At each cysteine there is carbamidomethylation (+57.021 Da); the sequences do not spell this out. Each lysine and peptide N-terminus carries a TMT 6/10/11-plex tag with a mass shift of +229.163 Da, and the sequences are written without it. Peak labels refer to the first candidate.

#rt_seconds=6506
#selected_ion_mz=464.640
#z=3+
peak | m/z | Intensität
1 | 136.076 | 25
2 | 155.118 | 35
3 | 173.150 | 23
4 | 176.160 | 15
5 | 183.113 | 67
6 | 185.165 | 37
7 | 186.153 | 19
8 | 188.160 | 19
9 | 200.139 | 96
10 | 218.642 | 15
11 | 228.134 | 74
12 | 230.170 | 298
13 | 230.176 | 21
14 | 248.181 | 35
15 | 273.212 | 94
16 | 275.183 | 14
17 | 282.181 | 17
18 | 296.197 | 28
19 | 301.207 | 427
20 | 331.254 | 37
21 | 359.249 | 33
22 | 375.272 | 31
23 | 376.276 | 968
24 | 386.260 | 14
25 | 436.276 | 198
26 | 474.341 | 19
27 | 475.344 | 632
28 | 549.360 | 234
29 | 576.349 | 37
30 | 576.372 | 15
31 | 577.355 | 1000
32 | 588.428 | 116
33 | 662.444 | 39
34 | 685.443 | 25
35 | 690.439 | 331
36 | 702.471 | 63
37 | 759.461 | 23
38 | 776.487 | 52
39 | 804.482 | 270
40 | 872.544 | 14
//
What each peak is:
ion	m/z
y1+ +K	376.276
y2+ +V	475.344
y3+ +L	588.428
y4+ +N	702.471
b1+ +A	301.207
b3+ +YI	577.355
b4+ +L	690.439
b5+ +N	804.482
y1-NH3+	359.249
y4-NH3+	685.443
a1+	273.212
a2+	436.276
a3+	549.360
a4+	662.444
a5+	776.487
LN-CO internal	200.139
LN internal	228.134
imm. Y	136.076
whole tag	230.170
Matches:
- AYILNLVK	very strong
Modifications: only the fixed ones
Share of listed intensity explained: 90%
Backbone bonds with an ion: 6 of 7
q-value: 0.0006
Organism: Homo sapiens
Order taken from the database: Y2-I3

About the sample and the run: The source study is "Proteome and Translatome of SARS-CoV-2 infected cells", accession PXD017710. Sample species: Homo sapiens. Sample conditions: run type: fraction series; material: cells; fraction: 8. The sample was digested using trypsin. Spectra were recorded on Q Exactive HF using HCD fragmentation.